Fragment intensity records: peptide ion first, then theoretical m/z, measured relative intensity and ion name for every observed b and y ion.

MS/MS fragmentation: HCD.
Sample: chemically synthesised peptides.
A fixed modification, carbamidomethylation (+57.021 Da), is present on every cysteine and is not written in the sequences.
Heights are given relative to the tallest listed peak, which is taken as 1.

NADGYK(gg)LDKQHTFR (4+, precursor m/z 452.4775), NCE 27
175.12: 0.050 <y1>
186.09: 0.130 <b2>
212.12: 0.010 <y3^2>
280.65: 0.060 <y4^2>
301.11: 0.010 <b3>
322.19: 0.050 <y2>
344.68: 0.020 <y5^2>
348.86: 0.020 <y8^3>
408.73: 0.180 <y6^2>
423.24: 0.190 <y3>
429.57: 0.050 <y9^3>
466.24: 0.210 <y7^2>
483.92: 0.220 <y10^3>
502.93: 0.550 <y11^3>
522.78: 0.400 <y8^2>
541.27: 1.000 <y12^3>
544.93: 0.050 <b13^3>
560.29: 0.190 <y4>
564.95: 0.520 <y13^3>
643.85: 0.220 <y9^2>
688.35: 0.080 <y5>
725.38: 0.090 <y10^2>
753.89: 0.150 <y11^2>
811.41: 0.090 <y12^2>
931.47: 0.020 <y7>

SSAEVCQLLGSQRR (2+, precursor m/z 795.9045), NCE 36
175.07: 0.190 <b2>
175.12: 0.830 <y1>
246.11: 0.350 <b3>
375.15: 1.000 <b4>
415.25: 0.050 <y7^2>
459.28: 0.020 <y3>
474.22: 0.240 <b5>
479.28: 0.130 <y8^2>
559.30: 0.140 <y9^2>
603.33: 0.180 <y5>
608.83: 0.540 <y10^2>
634.25: 0.090 <b6>
673.35: 0.110 <y11^2>
708.87: 0.160 <y12^2>
716.42: 0.170 <y6>
752.39: 0.090 <y13^2>
762.31: 0.090 <b7>
829.50: 0.130 <y7>
875.39: 0.090 <b8>
957.56: 0.040 <y8>
1117.59: 0.120 <y9>
1416.69: 0.080 <b13>

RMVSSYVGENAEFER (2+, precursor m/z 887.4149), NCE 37
175.12: 1.000 <y1>
288.15: 0.030 <b2>
304.16: 0.040 <y2>
387.22: 0.060 <b3>
451.23: 0.460 <y3>
505.24: 0.050 <b9^2>
561.28: 0.040 <b5>
562.26: 0.050 <b10^2>
580.27: 0.060 <y4>
597.78: 0.180 <b11^2>
651.31: 0.070 <y5>
724.34: 0.190 <b6>
765.35: 0.260 <y6>
823.41: 0.330 <b7>
880.43: 0.120 <b8>
951.42: 0.290 <y8>
1009.48: 0.330 <b9>
1050.49: 0.250 <y9>
1123.52: 0.120 <b10>
1194.56: 0.140 <b11>
1213.55: 0.140 <y10>
1300.58: 0.140 <y11>
1323.60: 0.330 <b12>
1387.61: 0.210 <y12>
1486.68: 0.130 <y13>
1599.71: 0.050 <b14>
1617.72: 0.120 <y14>

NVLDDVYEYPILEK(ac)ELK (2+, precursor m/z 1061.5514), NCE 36
147.11: 0.070 <y1>
214.12: 1.000 <b2>
260.20: 0.130 <y2>
327.20: 0.270 <b3>
389.24: 0.070 <y3>
442.23: 0.100 <b4>
557.26: 0.190 <b5>
559.34: 0.510 <y4>
656.33: 0.060 <b6>
688.39: 0.300 <y5>
801.47: 0.360 <y6>
914.56: 0.050 <y7>
1011.61: 0.750 <y8>
1174.67: 0.250 <y9>
1303.71: 0.110 <y10>
1466.78: 0.150 <y11>

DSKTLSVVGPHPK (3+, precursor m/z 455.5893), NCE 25
147.11: 0.030 <y1>
203.07: 0.020 <b2>
239.64: 0.050 <y4^2>
244.17: 0.160 <y2>
268.15: 0.130 <y5^2>
316.67: 0.030 <b6^2>
317.69: 0.290 <y6^2>
331.16: 0.010 <b3>
366.20: 0.030 <b7^2>
367.22: 0.030 <y7^2>
381.22: 0.060 <y3>
410.74: 0.020 <y8^2>
415.73: 0.030 <b8^2>
432.21: 0.020 <b4>
444.25: 0.020 <b9^2>
478.28: 0.280 <y4>
517.80: 0.020 <y10^2>
535.30: 1.000 <y5>
545.29: 0.050 <b5>
561.30: 0.080 <b11^2>
581.85: 0.040 <y11^2>
625.37: 0.010 <y12^2>
632.33: 0.350 <b6>
634.37: 0.680 <y6>
731.39: 0.430 <b7>
733.44: 0.040 <y7>
820.47: 0.020 <y8>
830.46: 0.010 <b8>

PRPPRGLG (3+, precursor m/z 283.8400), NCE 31
127.58: 0.050 <b2^2>
254.16: 1.000 <b2>
298.68: 0.180 <y6^2>
302.69: 0.540 <b5^2>
331.20: 0.390 <b6^2>
351.21: 0.170 <b3>
376.73: 0.270 <y7^2>
402.25: 0.210 <y4>
499.30: 0.830 <y5>
596.35: 0.320 <y6>

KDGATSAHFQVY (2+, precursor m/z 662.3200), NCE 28
182.08: 0.070 <y1>
244.13: 0.050 <b2>
281.15: 0.070 <y2>
372.19: 0.020 <b4>
384.69: 0.120 <b8^2>
409.21: 0.030 <y3>
458.22: 0.160 <b9^2>
473.24: 0.010 <b5>
522.25: 1.000 <b10^2>
556.28: 0.020 <y4>
560.27: 0.010 <b6>
571.78: 0.590 <b11^2>
631.30: 0.050 <b7>
693.34: 0.040 <y5>
768.36: 0.130 <b8>
851.40: 0.020 <y7>
915.43: 0.140 <b9>
952.45: 0.020 <y8>
1043.49: 0.050 <b10>
1080.51: 0.040 <y10>
1195.54: 0.060 <y11>